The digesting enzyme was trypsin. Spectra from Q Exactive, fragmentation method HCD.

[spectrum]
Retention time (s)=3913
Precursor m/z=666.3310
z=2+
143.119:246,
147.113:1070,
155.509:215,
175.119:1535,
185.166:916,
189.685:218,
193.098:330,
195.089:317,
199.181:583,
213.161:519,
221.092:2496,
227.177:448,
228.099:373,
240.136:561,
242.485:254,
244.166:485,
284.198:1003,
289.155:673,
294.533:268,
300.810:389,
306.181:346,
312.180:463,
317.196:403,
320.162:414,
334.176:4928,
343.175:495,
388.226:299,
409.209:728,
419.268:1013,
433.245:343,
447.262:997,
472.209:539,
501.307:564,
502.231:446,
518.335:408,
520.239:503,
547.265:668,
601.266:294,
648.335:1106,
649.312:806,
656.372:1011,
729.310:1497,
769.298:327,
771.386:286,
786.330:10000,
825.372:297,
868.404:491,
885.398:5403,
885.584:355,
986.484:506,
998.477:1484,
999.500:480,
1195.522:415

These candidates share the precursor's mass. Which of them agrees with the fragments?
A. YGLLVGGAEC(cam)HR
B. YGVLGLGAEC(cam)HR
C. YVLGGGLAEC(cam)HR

A. A count of matched b and y ions gives 10 for A, 7 for B and 4 for C.

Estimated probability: 99%
Assignments: 175.119 -> y1; 185.166 -> int(LV-CO); 193.098 -> a2; 199.181 -> int(LL-CO); 213.161 -> int(LV); 221.092 -> b2; 227.177 -> int(LL); 284.198 -> int(GLL); 306.181 -> a3; 312.180 -> y2; 334.176 -> b3; 419.268 -> a4; 447.262 -> b4; 472.209 -> y3; 729.310 -> y6; 769.298 -> y7-NH3; 786.330 -> y7; 885.398 -> y8; 998.477 -> y9